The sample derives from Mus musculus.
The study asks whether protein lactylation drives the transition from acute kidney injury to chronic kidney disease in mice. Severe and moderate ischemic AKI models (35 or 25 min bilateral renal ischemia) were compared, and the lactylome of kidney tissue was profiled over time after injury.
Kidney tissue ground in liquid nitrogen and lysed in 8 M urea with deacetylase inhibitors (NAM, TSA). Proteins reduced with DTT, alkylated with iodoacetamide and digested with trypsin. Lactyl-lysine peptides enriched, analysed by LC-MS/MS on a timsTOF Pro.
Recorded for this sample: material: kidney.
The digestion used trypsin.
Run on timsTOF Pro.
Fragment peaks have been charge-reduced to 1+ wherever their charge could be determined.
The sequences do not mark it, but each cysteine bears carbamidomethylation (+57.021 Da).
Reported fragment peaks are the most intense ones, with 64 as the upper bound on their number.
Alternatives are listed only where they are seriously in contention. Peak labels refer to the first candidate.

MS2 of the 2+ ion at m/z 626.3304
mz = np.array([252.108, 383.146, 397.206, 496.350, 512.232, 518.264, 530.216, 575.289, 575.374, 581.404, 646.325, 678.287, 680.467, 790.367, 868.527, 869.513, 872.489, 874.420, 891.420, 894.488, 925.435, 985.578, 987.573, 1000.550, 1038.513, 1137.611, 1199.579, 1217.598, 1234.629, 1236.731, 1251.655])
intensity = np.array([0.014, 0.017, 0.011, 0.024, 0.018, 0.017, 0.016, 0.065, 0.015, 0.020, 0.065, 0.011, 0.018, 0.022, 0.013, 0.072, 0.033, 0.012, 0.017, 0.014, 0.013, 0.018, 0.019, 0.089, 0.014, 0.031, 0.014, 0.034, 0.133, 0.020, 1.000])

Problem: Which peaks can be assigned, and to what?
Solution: b2 252.108 | b3 383.146 | b4 530.216 | y5 575.374 | b6 790.367 | y7 869.513 | b7 891.420 | y8 1000.550 | y9 1137.611 | precursor 1251.655

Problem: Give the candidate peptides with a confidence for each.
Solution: NHMFFITITK
Confidence: secure
Could also be: none found

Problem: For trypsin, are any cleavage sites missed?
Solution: No, none.

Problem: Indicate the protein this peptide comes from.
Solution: Ral GTPase-activating protein subunit alpha-2 (Ralgapa2, A3KGS3), residues 1776 to 1785.

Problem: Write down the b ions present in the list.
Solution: b2, b3, b4, b6 and b7.

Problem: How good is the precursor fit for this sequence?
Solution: Error -1.5 ppm vs. calculated m/z 626.3314.